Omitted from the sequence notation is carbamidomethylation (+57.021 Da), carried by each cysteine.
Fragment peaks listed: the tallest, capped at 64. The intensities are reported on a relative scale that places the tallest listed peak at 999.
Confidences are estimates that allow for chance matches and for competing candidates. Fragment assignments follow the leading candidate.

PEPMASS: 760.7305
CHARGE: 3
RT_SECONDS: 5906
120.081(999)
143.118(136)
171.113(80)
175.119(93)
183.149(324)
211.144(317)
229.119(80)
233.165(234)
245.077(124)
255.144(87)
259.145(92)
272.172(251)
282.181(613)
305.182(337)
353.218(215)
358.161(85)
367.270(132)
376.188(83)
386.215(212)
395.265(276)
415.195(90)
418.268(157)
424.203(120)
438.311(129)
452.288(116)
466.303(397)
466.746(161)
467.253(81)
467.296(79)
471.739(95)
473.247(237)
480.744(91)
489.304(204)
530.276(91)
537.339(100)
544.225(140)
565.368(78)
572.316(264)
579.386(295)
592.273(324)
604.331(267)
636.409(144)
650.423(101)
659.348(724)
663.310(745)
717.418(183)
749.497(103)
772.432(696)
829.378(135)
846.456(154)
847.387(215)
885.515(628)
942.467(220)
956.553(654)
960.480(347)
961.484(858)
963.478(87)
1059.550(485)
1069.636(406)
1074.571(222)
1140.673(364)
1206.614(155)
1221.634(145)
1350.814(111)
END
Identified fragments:
305.182  y3
418.268  y4
489.304  y5
604.331  y6
717.418  y7
846.456  y8
961.484  y9
1074.571  y10
1221.634  y11
592.273  b5
663.310  b6
847.387  b8
424.203  b8^2+
960.480  b9
480.744  b9^2+
1059.550  b10
530.276  b10^2+
1206.614  b11
829.378  b8-H2O
415.195  b8-H2O^2+
942.467  b9-H2O
471.739  b9-H2O^2+
143.118  int. IG-CO
171.113  int. IG
229.119  int. ID
245.077  int. DE
358.161  int. IDE
376.188  int. FID
120.081  imm(F)
Rank 1: [+26.0157]-VAEEHAPSIVFIDEIDAIGTK - outside chance
Neutral mass: 2279.170 Da

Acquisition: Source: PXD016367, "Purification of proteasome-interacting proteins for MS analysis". Taxonomy: Homo sapiens. Recorded for this sample: strain: HCT116; material: cells; genotype: PSMD6-EGFP-3xFLAG knock-in (homozygous); treatment: formaldehyde cross-linking 0.2%; extract: anti-FLAG pull-down, FLAG peptide elution. Proteins were cut into peptides with trypsin. The mass spectrometer used was Q Exactive, with HCD as the fragmentation method.